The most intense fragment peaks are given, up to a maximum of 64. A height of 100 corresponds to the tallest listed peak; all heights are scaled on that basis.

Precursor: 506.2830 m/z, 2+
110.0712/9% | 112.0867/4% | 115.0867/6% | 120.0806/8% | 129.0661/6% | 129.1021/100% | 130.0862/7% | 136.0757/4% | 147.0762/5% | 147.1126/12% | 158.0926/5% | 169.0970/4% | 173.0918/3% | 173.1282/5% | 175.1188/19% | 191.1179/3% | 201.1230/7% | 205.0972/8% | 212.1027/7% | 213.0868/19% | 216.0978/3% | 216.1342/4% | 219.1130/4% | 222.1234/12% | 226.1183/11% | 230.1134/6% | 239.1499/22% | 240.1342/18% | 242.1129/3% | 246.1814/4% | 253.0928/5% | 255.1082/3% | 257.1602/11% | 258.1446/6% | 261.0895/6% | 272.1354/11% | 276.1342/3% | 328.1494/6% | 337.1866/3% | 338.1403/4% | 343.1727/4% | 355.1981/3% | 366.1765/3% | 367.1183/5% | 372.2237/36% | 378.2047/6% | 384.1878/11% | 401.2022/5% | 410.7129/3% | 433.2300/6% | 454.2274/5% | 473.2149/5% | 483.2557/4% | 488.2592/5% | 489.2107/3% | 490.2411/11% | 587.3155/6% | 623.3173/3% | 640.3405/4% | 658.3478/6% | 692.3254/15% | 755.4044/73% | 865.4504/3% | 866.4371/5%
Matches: {"KQPASQPQK": "high, 99%"}
Modified residues: none
Elemental formula: C43H74N14O14
Explained intensity: 56%
Backbone bonds with an ion: 5 of 8
Protein match: MICOS complex subunit MIC60 (IMMT, F1MXX0)
Location: 122-130
Taxon: Bos taurus
Observed mass: 1010.551 Da
Order taken from the database: K1-Q2, S5-Q6, P7-Q8
Peak annotations: y1-H2O (129.1021); y1-NH3 (130.0862); y1 (147.1126); b2-H2O (239.1499); b2-NH3 (240.1342); b2 (257.1602); y2-NH3 (258.1446); b3-NH3 (337.1866); y3-NH3 (355.1981); y3 (372.2237); y7^2 (378.2047); int QPAS (384.1878); b8^2 (433.2300); y4-NH3 (483.2557); y5 (587.3155); b6-NH3 (623.3173); b6 (640.3405); y6 (658.3478); y7 (755.4044); b8 (865.4504); y8-NH3 (866.4371)

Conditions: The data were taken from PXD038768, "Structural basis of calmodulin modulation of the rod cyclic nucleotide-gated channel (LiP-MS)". Species: Bos taurus. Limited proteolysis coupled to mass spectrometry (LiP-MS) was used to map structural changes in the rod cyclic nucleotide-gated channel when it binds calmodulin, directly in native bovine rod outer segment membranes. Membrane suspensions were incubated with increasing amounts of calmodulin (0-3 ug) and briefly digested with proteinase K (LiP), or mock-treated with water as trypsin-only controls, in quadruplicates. Recorded for this sample: material: rod outer segment membranes. For digestion, trypsin was used. The peptide ions were fragmented by HCD; the mass spectrometer was Orbitrap Exploris 480.